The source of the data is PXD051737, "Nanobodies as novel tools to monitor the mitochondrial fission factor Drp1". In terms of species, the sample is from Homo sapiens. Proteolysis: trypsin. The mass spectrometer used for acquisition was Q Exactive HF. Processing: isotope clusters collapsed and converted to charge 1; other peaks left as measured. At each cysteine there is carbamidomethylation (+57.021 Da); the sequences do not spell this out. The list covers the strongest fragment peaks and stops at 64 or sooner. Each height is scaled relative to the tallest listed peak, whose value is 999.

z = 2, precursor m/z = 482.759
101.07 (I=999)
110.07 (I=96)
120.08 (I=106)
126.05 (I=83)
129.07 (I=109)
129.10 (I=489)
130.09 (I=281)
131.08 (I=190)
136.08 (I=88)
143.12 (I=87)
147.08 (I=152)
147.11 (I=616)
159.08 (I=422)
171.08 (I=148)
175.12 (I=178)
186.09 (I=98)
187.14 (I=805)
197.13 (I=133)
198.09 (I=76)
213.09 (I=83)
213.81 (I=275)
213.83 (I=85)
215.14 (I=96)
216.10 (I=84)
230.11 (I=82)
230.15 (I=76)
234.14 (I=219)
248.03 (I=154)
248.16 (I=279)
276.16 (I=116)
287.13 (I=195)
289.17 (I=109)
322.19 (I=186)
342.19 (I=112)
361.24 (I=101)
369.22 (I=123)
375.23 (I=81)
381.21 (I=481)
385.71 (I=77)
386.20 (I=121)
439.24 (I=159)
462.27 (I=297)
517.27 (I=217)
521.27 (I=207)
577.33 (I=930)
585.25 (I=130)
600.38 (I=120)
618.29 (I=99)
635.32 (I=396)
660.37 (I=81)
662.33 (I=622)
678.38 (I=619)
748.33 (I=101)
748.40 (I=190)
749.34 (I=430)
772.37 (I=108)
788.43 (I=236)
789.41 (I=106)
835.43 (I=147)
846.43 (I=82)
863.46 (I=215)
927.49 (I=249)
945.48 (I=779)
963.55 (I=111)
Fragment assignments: immonium Q (101.07); y5 (577.33); y6 (678.38); y1 (147.11); y1-H2O (129.10); y3 (381.21); b2 (159.08); y4-H2O (462.27); y1-NH3 (130.09); y7-H2O (788.43); y2 (234.14); y8 (863.46); b3 (287.13); a2 (131.08); y5^2 (289.17); y7-NH3 (789.41); immonium F (120.08); y8-NH3 (846.43); y6-H2O (660.37)
Hits:
#1 TGQTPVFSK [0.99]
PTMs: none; Elemental formula: C43H69N11O14; Monoisotopic mass: 963.5025 Da; Matched intensity: 45%; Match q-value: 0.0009; Source protein: Large ribosomal subunit protein uL5 (RPL11, P62913); Taxon: Homo sapiens; Cleavage: one end was not made by the enzyme; Order not shown by the fragments: P5-V6